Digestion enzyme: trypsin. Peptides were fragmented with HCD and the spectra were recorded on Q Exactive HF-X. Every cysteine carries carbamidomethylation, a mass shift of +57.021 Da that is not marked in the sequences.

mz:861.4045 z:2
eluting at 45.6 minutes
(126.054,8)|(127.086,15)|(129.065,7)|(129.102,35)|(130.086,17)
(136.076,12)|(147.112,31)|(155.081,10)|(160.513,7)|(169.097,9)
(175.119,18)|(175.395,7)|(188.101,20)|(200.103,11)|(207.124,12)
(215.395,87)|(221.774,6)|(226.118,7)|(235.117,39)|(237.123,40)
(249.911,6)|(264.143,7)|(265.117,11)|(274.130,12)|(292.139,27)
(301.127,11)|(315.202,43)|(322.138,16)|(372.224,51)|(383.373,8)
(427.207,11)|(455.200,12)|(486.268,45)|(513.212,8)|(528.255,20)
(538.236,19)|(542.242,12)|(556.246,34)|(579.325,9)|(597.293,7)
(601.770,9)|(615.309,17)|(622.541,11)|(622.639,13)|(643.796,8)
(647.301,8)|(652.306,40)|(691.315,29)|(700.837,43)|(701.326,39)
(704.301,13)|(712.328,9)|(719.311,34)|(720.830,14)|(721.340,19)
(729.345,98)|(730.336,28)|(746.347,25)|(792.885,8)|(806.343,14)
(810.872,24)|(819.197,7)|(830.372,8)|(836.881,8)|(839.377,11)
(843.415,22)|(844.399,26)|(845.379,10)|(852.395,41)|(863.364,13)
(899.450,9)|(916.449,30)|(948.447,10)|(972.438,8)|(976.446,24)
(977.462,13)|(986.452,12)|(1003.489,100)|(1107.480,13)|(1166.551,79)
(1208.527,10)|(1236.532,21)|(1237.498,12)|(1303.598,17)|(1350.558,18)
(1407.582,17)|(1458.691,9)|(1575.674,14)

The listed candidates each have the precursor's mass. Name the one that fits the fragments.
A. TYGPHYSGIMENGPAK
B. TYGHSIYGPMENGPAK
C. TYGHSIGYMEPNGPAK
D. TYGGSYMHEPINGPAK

TYGPHYSGIMENGPAK, option A.

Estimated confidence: high
Assigned peaks: 147.11 = y1; 315.20 = y3; 372.22 = y4; 486.27 = y5; 615.31 = y6; 746.35 = y7; 916.45 = y9; 1003.49 = y10; 1166.55 = y11; 1303.60 = y12; 652.31 = y12^2; 700.84 = y13^2; 729.35 = y14^2; 810.87 = y15^2; 265.12 = b2; 322.14 = b3; 556.25 = b5; 719.31 = b6; 806.34 = b7; 863.36 = b8; 976.45 = b9; 1107.48 = b10; 1236.53 = b11; 1350.56 = b12; 1407.58 = b13; 704.30 = b13^2; 1575.67 = b15; 129.10 = y1-18; 130.09 = y1-17; 597.29 = y6-18; 986.45 = y10-17; 643.80 = y12-17^2; 720.83 = y14-17^2; 538.24 = b5-18; 237.12 = a2; 528.26 = a5; 691.32 = a6; 948.45 = a9; 1208.53 = a11; 852.40 = p-18^2; 127.09 = GP-28 internal; 155.08 = GP internal; 169.10 = PA internal; 207.12 = PH-28 internal; 226.12 = GPA internal; 235.12 = PH internal; 292.14 = GPH internal; 301.13 = HY internal; 455.20 = YGPH internal; 136.08 = immonium Y